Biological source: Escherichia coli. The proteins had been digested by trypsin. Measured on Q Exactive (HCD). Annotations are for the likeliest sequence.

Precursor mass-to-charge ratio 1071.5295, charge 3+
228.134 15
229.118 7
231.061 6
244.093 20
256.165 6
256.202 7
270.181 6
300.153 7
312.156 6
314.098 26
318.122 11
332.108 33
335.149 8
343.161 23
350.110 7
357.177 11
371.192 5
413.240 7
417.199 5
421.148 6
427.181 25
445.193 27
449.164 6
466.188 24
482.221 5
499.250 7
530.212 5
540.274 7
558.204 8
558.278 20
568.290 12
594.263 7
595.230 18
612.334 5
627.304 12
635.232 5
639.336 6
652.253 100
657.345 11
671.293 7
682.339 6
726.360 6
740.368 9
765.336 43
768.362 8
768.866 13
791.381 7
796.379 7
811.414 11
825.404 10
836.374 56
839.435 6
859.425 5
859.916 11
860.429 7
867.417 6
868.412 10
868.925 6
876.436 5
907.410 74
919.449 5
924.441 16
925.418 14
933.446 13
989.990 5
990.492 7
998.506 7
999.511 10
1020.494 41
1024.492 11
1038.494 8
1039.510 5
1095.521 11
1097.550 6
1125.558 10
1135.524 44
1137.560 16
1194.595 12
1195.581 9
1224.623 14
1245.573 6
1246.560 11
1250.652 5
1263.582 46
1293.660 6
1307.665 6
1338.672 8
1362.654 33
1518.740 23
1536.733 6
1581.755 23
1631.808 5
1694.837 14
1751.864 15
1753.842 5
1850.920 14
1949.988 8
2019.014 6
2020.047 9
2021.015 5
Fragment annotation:
652.253 y5
907.410 y8
836.374 y7
1263.582 y11
1135.524 y10
765.336 y6
1020.494 y9
1362.654 y12
332.108 b3
445.193 b4
314.098 b3-H2O
427.181 b4-H2O
466.188 y3
343.161 int. VQD
1518.740 y14
1581.755 b14
558.278 b5
244.093 int. NE
595.230 y4
228.134 int. VQ
1751.864 b16
1694.837 b15
1224.623 b11
1850.920 b17
1246.560 y11-NH3
357.177 int. NEI
318.122 y2-NH3
657.345 b6
1125.558 b10
1949.988 b18
335.149 y2
1338.672 b12
300.153 int. EIG
791.381 b14++
229.118 int. DI
726.360 b7-H2O
449.164 y3-NH3
231.061 b2
639.336 b6-H2O
270.181 int. IGV
256.165 int. GVV
1245.573 y11-H2O
417.199 a4
371.192 int. DIAA
482.221 int. MHVN
635.232 y5-NH3
1631.808 y15
876.436 b16++
Call: DDTILVSIMHVNNEIGVVQDIAAIGEMC[Carbamidomethyl]R [0.99]
Calculated monoisotopic mass: 3211.5676 Da
Precursor mass error: -0.3 ppm
Explained intensity: 69%
From protein: Cysteine desulfurase IscS (iscS, P0A6B9)
Organism: Escherichia coli
Order not shown by the fragments: S7-H10, N13-E14, C28-R29